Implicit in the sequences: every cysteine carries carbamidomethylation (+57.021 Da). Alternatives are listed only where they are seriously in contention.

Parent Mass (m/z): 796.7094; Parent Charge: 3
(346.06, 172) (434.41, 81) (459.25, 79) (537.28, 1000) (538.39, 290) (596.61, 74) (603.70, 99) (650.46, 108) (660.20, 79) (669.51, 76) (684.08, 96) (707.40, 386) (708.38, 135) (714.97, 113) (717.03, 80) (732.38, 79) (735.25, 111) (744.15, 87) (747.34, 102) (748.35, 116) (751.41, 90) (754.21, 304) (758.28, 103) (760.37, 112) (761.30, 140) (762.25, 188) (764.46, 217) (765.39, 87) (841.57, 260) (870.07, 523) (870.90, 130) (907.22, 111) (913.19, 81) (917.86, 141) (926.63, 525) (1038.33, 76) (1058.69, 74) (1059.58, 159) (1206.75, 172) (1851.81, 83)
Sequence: EMAADNQMMGQFDLVGIPPAPR
Chance of being right: 60%
Observed mass: 2387.106 Da
Peaks accounted for: 537.28 -> y5 | 650.46 -> y6 | 707.40 -> y7 | 684.08 -> y13^2 | 760.37 -> b7 | 735.25 -> b13^2 | 841.57 -> b15^2 | 870.07 -> b16^2 | 1851.81 -> b17 | 926.63 -> b17^2 | 732.38 -> a7 | 917.86 -> b17-H2O^2 or b17-NH3^2 | 538.39 -> y5 iso1 | 708.38 -> y7 iso1

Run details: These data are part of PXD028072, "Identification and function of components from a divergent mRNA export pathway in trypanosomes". Organism: Trypanosoma cruzi Dm28c. Cleaved with trypsin. Note that the instrument was LTQ Orbitrap XL ETD. Fragment tolerance: 0.5 m/z.